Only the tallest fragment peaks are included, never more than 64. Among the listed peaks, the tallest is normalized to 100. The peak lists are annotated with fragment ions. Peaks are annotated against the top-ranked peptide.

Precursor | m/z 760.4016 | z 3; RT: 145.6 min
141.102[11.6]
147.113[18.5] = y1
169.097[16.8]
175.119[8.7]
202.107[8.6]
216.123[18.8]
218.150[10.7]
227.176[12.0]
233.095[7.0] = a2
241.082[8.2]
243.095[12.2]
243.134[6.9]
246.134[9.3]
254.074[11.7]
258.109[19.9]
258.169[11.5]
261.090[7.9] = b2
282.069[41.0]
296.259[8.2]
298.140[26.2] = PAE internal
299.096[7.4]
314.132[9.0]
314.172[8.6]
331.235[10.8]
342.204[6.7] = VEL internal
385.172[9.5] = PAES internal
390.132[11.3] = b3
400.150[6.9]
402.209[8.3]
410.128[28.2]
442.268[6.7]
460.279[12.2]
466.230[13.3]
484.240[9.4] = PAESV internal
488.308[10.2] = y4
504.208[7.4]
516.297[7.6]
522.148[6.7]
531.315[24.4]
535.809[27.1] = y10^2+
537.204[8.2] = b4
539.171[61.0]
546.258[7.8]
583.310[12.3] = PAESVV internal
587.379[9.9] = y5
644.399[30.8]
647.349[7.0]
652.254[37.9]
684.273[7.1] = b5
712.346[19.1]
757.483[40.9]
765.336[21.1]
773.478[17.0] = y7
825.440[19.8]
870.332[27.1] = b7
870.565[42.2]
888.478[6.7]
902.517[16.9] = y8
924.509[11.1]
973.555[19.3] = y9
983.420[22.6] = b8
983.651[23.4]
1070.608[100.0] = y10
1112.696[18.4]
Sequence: MEEFFGEILIPAESVVELVK - 0.99
PTMs: none
Chemical formula: C106H167N21O32S
Calculated mass: 2278.1807 Da
Precursor error: +1.0 ppm
Intensity explained: 34%
Cleavages seen: 13 of 19

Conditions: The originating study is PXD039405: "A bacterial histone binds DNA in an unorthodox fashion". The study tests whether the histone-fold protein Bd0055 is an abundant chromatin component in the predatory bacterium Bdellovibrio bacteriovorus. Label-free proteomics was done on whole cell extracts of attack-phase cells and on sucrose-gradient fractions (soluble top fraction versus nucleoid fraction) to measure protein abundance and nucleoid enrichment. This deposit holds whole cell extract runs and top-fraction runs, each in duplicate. Sample conditions: organism: Bdellovibrio bacteriovorus; material: cells; extract: whole cell extract; method: Q Exactive, HCD, 120 min gradient. Cleavage enzyme: trypsin. The experiment used HCD for fragmentation.